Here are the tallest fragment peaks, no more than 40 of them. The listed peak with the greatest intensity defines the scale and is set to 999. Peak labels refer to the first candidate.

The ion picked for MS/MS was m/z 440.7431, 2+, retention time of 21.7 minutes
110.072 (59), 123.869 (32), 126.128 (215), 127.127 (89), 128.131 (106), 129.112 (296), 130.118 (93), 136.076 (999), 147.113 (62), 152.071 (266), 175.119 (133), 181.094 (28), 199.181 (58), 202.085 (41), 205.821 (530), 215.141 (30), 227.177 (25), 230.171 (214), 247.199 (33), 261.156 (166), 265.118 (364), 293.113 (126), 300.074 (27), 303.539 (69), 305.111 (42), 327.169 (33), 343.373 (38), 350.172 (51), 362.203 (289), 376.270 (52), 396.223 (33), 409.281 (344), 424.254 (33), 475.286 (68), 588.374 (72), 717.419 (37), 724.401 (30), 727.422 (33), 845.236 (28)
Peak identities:
  136.076 immonium Y
  147.113 y1
  199.181 int II-CO
  215.141 int IT
  227.177 int II
  261.156 y2
  265.118 a2
  293.113 b2
  362.203 y3
  475.286 y4
  588.374 y5
  717.419 y6
Likeliest peptide: YEIITNK (confidence 99%)
Modifications: none | Precursor mass error: +1.7 ppm | Taxon: Pyrococcus furiosus | Precursor neutral mass: 879.472 Da | Stretches of unproven order: none

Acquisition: This sample is of Pyrococcus furiosus origin. Sample details: material: His-tag affinity eluate from cell lysate; genotype: His-tagged rpoD (RNA polymerase subunit D); treatment: pulldown bait: His-tagged RNA polymerase; time: 12 hours growth; medium: half-strength SME with yeast extract, peptone, pyruvate; setting: 95 °C, anaerobic. Digestion protease: trypsin. Acquired on Q Exactive HF.